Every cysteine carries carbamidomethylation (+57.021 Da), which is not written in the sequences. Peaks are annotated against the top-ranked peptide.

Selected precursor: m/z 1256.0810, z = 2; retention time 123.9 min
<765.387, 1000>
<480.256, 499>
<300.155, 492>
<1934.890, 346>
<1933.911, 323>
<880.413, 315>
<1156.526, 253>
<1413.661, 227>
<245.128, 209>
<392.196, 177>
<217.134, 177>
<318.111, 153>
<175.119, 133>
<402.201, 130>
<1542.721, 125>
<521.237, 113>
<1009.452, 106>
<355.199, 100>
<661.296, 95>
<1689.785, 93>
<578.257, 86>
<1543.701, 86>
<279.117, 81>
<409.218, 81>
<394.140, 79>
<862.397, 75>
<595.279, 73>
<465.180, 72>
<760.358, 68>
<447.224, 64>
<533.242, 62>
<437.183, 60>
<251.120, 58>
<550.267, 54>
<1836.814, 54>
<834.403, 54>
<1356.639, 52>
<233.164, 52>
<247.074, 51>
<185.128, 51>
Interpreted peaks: y1 +R = 175.119 | y3 +AY = 409.218 | y4 +A = 480.256 | y5 +D = 595.279 | y7 +GI = 765.387 | y8 +N(deam) = 880.413 | y9 +E = 1009.452 | y10 +F = 1156.526 | y12 +TV = 1356.639 | y13 +G = 1413.661 | y15 +FE = 1689.785 | b2 +IA = 185.128 | b3 +D = 300.155 | b5 +MF = 578.257 | y3-17 = 392.196 | y8-18 = 862.397 | a5 = 550.267 | internal FP-28 = 217.134 | internal FP = 245.128 | internal DM = 247.074 | internal MF-28 = 251.120 | internal MF = 279.117 | internal ADM = 318.111 | internal DMF = 394.140 | internal ADMF = 465.180 | internal PFFE = 521.237
Top candidate: IADMFPFFEGTVFEN(deam)GIDAAYR
Certainty: 0.98
Alternatives: none in contention
Mods: deamidation on N15 | Elemental formula: C117H163N25O35S | Error: +0.4 ppm | Intensity explained: 75% | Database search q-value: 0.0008 | Observed mass: 2510.147 Da

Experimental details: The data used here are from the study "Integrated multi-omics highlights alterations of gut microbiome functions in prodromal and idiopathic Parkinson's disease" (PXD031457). Recorded for this sample: organism: human gut metagenome; material: feces. The enzyme used for digestion was trypsin. The data come from Q Exactive HF.